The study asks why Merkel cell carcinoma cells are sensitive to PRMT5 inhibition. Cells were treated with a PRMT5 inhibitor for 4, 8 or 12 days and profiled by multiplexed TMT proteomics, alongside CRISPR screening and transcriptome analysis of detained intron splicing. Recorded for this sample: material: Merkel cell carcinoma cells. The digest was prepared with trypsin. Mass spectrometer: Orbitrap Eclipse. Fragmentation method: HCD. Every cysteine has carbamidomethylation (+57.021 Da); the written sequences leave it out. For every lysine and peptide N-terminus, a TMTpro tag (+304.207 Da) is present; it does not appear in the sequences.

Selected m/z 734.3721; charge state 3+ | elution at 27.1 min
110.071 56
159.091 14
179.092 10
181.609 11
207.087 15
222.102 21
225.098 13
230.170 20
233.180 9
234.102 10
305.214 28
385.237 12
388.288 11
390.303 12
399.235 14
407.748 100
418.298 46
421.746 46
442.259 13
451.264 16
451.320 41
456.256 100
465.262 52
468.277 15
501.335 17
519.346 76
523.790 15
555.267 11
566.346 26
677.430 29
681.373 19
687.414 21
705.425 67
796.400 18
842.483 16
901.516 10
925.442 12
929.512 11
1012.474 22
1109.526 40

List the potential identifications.
LTWHSYPSEDDDK (0.99)

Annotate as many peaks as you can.
imm H (110.071), imm W (159.091), int. HS-H2O (207.087), int. HS (225.098), tag ion (305.214), a1 (390.303), b1 (418.298), b4 2+ (421.746), y1 (451.320), b5-H2O 2+ (456.256), b5 2+ (465.262), b2-H2O (501.335), b2 (519.346), y7 2+ (555.267), y2 (566.346), a3 (677.430), y3 (681.373), b3-H2O (687.414), b3 (705.425), y4 (796.400), b4 (842.483), a5 (901.516), y5 (925.442), b5 (929.512), y6 (1012.474), y7 (1109.526)

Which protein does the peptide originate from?
Chromobox protein homolog 1 (CBX1, P83916), residues 168 to 180.

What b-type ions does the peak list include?
b1, b2, b3, b4 and b5.

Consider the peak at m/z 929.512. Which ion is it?
m/z 929.512 corresponds to b5, i.e. the first 5 residues (LTWHS), charge 1+.

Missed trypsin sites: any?
No.